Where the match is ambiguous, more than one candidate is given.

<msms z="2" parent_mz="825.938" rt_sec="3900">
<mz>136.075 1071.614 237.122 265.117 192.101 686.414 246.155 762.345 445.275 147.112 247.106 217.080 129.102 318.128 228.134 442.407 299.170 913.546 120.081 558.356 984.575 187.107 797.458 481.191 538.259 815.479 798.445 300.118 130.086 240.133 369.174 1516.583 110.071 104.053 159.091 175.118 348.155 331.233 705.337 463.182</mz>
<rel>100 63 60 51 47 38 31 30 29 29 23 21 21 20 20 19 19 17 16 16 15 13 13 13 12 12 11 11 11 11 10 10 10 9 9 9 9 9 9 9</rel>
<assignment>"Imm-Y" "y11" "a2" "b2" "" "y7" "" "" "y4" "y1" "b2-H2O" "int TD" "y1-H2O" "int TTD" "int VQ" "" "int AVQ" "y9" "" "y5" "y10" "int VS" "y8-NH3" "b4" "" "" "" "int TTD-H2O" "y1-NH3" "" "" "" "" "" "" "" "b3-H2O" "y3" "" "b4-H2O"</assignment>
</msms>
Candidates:
1) YTTDVSAVQGALNALK | 0.99
Mods: none | Formula: C72H119N19O25 | Share of listed intensity explained: 71% | Protein: Lipoprotein (HMPREF9195_01444, A0AA87NQL0) | Location: 284-299 | Neutral mass: 1649.861 Da | Order not shown by the fragments: Y1-T2, T3-D4, V8-Q9, G10-A11, A14-L15

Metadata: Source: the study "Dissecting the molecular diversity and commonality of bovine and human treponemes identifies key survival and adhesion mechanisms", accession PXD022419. The protease used was trypsin. Mass spectrometer used: Q Exactive.